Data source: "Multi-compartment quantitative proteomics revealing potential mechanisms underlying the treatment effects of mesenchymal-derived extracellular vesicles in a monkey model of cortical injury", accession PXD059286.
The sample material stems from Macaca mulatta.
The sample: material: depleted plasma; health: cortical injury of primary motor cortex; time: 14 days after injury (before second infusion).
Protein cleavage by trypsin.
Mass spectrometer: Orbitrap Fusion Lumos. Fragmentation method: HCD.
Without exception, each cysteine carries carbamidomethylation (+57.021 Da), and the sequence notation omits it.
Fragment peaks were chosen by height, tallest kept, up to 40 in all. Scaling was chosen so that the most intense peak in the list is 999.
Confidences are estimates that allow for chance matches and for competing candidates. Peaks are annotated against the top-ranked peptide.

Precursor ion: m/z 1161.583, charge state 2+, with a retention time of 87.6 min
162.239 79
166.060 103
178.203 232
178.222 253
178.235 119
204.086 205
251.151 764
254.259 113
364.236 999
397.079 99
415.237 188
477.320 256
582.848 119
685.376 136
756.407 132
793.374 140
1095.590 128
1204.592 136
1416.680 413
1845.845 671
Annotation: y4 415.24, y7 685.38, y8 756.41, y12 1204.59, y14 1416.68, y18 1845.85, b2 251.15, b3 364.24, b4 477.32
Sequence: IHILPSMNPDGYEVAAAQGPNK 0.90
PTMs: none
Theoretical neutral mass: 2321.1474 Da
Bond coverage: 8 of 21